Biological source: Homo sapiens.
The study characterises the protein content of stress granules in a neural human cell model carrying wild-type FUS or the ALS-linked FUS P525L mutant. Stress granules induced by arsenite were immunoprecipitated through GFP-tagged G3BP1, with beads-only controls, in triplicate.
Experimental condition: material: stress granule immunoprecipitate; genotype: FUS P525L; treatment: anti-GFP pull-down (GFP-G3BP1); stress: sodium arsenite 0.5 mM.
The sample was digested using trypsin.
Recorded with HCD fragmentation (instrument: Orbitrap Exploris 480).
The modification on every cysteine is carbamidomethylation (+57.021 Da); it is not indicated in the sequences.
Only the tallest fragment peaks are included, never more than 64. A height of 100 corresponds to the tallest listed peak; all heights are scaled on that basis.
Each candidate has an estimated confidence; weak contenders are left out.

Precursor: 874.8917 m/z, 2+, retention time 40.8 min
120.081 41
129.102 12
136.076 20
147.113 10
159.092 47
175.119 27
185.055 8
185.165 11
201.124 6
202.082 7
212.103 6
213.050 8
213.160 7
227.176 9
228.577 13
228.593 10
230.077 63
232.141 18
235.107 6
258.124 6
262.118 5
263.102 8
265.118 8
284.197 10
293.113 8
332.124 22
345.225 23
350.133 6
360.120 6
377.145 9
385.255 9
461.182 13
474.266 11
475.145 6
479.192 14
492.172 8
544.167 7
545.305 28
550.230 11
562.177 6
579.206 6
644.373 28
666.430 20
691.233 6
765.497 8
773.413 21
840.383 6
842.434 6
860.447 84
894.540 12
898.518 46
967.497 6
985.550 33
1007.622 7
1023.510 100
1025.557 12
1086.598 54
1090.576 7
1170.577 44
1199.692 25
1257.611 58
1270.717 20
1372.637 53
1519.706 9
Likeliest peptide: DNFDSFYSEVAELGR
Confidence in the match: 99%
Elemental formula: C77H109N19O28
Calculated monoisotopic mass: 1747.7689 Da
Error: -0.1 ppm
Share of listed intensity explained: 60%
Bonds covered: 13 of 14
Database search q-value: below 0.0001
From protein: Triple functional domain protein (TRIO, O75962)
Measured neutral mass: 1747.769 Da
Ion assignments: 175.119 -> y1 | 232.141 -> y2 | 345.225 -> y3 | 474.266 -> y4 | 545.305 -> y5 | 644.373 -> y6 | 773.413 -> y7 | 860.447 -> y8 | 1023.510 -> y9 | 1170.577 -> y10 | 1257.611 -> y11 | 1372.637 -> y12 | 1519.706 -> y13 | 230.077 -> b2 | 377.145 -> b3 | 492.172 -> b4 | 579.206 -> b5 | 842.434 -> y8-H2O | 213.050 -> b2-NH3 | 360.120 -> b3-NH3 | 475.145 -> b4-NH3 | 562.177 -> b5-NH3 | 202.082 -> a2 | 235.107 -> internal SF | 262.118 -> internal NF | 263.102 -> internal FD | 332.124 -> internal FDS-H2O | 350.133 -> internal FDS | 120.081 -> imm. F | 136.076 -> imm. Y